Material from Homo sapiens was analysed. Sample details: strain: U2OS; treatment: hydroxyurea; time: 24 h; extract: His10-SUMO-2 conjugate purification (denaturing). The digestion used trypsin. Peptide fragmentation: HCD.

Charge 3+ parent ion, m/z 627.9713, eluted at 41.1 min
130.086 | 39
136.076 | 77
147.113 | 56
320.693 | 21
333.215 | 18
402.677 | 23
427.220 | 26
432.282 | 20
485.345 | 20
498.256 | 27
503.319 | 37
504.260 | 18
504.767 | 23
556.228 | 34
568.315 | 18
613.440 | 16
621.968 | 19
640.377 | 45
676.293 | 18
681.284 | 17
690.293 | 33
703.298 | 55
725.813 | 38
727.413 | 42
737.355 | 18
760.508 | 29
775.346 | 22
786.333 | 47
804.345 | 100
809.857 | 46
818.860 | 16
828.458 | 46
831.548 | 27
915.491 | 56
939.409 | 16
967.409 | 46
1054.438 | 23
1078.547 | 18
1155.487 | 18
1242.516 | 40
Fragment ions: 130.09 (y1-NH3); 136.08 (imm Y); 147.11 (y1); 320.69 (y6^2); 333.22 (y3); 402.68 (b7^2); 432.28 (y4); 503.32 (y5); 556.23 (b5); 621.97 (parent-H2O^3); 640.38 (y6); 681.28 (b12-H2O^2); 690.29 (b12^2); 703.30 (b6); 725.81 (b13^2); 727.41 (y7); 775.35 (b14^2); 786.33 (b7-H2O); 804.35 (b7); 809.86 (b15-H2O^2); 818.86 (b15^2); 828.46 (y8); 915.49 (y9); 939.41 (a8); 967.41 (b8); 1054.44 (b9); 1078.55 (y10); 1155.49 (b10); 1242.52 (b11)
Putative peptide: (-17.03)-QC(+57.02)GRAFTYSTSHAVSVK, probability 99%
Intensity explained: 82% | Cleavages seen: 12 of 16 | From protein: Zinc finger protein 121 (ZNF121, P58317) | Species: Homo sapiens | Order not shown by the fragments: Q1-A5